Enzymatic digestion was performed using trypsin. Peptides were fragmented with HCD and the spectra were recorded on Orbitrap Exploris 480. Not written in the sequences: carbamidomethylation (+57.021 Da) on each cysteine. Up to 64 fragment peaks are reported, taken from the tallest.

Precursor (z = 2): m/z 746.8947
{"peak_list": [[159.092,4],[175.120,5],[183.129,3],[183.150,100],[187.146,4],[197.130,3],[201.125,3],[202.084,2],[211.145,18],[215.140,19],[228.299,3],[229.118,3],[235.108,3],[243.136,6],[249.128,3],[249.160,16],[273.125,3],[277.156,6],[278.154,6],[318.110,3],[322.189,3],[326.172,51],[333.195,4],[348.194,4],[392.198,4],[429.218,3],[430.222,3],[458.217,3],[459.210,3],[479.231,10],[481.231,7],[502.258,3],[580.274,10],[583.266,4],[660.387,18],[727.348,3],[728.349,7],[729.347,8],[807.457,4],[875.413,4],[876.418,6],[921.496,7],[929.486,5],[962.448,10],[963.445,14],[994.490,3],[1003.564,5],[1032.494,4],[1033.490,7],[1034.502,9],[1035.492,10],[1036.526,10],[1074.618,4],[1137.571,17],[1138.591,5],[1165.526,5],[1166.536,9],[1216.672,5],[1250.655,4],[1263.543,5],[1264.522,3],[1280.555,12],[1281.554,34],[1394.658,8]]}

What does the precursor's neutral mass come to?
1491.775 Da, where the mass equals 2 times (m/z − 1.00728).

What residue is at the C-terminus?
R, that is, arginine.

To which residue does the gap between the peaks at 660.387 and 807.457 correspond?
That is a gap of 147.070, so it matches phenylalanine (F) (residue mass 147.068).

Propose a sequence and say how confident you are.
EIITDNFPIQFR, probability 99%

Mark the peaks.
mz,ion
175.12,y1
215.14,a2
243.14,b2
322.19,y2
660.39,y5
807.46,y6
921.50,y7
1036.53,y8
1137.57,y9
1250.66,y10

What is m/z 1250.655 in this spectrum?
The ion y10 accounts for m/z 1250.655: the last 10 residues (ITDNFPIQFR), charge 1+.